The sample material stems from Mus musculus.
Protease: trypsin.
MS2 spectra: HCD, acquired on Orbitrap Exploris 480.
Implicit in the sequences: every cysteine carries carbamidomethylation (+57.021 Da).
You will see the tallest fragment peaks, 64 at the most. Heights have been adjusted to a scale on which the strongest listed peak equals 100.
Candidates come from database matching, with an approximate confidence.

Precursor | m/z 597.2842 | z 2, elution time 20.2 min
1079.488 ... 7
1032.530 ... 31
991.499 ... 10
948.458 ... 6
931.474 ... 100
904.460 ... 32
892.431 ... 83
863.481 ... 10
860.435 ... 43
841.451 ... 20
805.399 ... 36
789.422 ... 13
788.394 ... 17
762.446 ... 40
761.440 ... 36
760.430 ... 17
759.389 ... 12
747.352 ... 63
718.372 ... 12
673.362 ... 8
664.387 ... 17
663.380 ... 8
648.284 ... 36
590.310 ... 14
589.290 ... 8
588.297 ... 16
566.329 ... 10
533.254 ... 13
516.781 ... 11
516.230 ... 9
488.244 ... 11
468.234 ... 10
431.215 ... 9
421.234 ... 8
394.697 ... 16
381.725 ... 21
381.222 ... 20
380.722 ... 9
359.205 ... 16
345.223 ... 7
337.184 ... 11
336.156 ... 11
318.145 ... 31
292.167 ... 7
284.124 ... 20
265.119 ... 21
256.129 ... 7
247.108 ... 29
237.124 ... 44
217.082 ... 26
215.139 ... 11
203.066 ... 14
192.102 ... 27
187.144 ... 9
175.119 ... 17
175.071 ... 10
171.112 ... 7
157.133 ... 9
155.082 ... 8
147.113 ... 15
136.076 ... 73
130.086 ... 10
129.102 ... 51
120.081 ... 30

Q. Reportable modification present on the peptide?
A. None.

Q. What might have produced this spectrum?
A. DSVSSQNMGLR (secure, 99%)

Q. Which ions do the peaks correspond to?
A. y(1) = 175.12; y(3) = 345.22; y(5) = 590.31; y(6) = 718.37; y(7) = 805.40; y(8) = 892.43; y(9) = 991.50; b(2) = 203.07; b(3)-H2O = 284.12; a(2) = 175.07

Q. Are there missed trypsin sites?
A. None present.

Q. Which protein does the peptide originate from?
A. Importin-5 (Ipo5, Q8BKC5), residues 138 to 148.

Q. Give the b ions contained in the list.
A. b2.

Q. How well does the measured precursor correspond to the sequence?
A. Computed m/z 597.2826, giving +2.7 ppm error.